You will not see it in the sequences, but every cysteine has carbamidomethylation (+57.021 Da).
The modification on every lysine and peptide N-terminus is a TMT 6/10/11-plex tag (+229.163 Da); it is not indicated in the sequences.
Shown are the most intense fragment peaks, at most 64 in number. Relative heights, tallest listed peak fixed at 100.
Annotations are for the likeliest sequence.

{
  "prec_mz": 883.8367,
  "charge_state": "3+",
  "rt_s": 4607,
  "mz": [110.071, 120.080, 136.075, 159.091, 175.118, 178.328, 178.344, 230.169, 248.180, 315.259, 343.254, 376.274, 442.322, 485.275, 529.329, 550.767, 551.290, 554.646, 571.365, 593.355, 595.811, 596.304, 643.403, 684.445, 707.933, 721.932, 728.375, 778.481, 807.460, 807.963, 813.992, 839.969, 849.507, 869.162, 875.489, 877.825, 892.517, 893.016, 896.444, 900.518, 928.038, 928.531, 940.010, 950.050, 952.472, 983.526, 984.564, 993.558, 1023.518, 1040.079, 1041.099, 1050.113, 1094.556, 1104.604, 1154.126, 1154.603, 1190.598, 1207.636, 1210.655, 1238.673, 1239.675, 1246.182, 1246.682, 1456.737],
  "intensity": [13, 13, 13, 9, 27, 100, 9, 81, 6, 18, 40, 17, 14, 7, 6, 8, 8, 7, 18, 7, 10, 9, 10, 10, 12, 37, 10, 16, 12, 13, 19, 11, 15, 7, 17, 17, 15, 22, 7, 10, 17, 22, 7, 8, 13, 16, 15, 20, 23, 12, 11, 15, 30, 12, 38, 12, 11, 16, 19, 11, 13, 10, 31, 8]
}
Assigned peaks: 175.118 y1 | 551.290 y4 | 952.472 y8 | 1023.518 y9 | 1094.556 y10 | 1207.636 y11 | 839.969 y13²⁺ | 875.489 y14²⁺ | 940.010 y15²⁺ | 983.526 y16²⁺ | 1040.079 y17²⁺ | 1104.604 y18²⁺ | 1154.126 y19²⁺ | 343.254 b1 | 442.322 b2 | 571.365 b3 | 684.445 b4 | 900.518 b6 | 721.932 b9²⁺ | 778.481 b10²⁺ | 813.992 b11²⁺ | 849.507 b12²⁺ | 950.050 b14²⁺ | 993.558 b15²⁺ | 1050.113 b16²⁺ | 1190.598 y11-NH3 | 595.811 y11-NH3²⁺ | 984.564 b15-H2O²⁺ | 1041.099 b16-H2O²⁺ | 315.259 a1 | 877.825 prec-H2O³⁺ | 120.080 imm(F) | 230.169 intact tag
Shortlist:
#1 IVELSEANKLAANSSLFTQR [0.99]
Molecular formula: C111[13C]8H199N29[15N]2O36
Calculated monoisotopic mass: 2648.4903 Da
Mass error: -0.8 ppm
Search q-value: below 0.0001
From protein: Citron Rho-interacting kinase (CIT, O14578)
Species: Homo sapiens

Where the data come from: Sample source (organism): Homo sapiens. Conditions of this sample: material: cultured cells. The protease here was trypsin. Fragmentation was carried out by HCD, with Orbitrap Fusion Lumos as the instrument.